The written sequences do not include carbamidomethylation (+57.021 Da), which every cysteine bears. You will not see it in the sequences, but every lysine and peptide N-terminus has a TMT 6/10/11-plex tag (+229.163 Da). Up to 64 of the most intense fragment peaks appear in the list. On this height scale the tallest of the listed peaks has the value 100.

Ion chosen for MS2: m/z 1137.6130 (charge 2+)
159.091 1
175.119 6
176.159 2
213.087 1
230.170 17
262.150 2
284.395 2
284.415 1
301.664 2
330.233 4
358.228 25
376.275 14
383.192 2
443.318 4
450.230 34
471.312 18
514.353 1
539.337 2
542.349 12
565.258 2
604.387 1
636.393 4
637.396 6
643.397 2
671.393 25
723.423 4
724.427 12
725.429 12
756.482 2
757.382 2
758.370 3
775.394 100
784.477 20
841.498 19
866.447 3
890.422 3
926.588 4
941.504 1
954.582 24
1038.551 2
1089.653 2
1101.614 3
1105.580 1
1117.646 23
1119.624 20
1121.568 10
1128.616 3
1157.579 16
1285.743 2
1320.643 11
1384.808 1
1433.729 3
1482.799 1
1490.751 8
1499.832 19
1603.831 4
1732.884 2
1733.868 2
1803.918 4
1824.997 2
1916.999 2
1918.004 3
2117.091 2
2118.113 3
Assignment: QIAELGIYPAVDPLDSTSR
Assignment confidence: confident
Competing matches: n/a
Modified residues: only the fixed ones
Calculated monoisotopic mass: 2273.2106 Da
Mass error: +0.4 ppm
Backbone bonds with an ion: 15 of 18
From protein: ATP synthase subunit beta (atpD, A0A6P1ZNR4)
Organism: Oceanidesulfovibrio marinus
Measured neutral mass: 2273.211 Da
Residues whose order the peaks leave open: P9-A10, P13-L14, S16-T17
Annotation: 175.12 y1; 213.09 internal DP; 230.17 cleaved tag; 262.15 y2; 330.23 a1; 358.23 b1; 383.19 internal PAVD; 443.32 a2; 450.23 y4; 471.31 b2; 514.35 a3; 542.35 b3; 565.26 y5; 643.40 a4; 671.39 b4; 756.48 a5; 757.38 y7-H2O; 758.37 y7-NH3; 775.39 y7; 784.48 b5; 841.50 b6; 890.42 y8; 926.59 a7; 954.58 b7; 1089.65 a8; 1117.65 b8; 1128.62 prec-H2O(2+); 1157.58 y11; 1285.74 b10; 1320.64 y12; 1384.81 b11; 1433.73 y13; 1482.80 b12-NH3; 1490.75 y14; 1499.83 b12; 1603.83 y15; 1732.88 y16; 1803.92 y17; 1825.00 b15; 1917.00 y18; 1918.00 y18 iso1

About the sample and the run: Taxonomy: Oceanidesulfovibrio marinus. Recorded for this sample: run type: fraction series; strain: CS1; material: cells. The digesting enzyme was trypsin. For these measurements the instrument was Q Exactive Plus and fragmentation was done by HCD.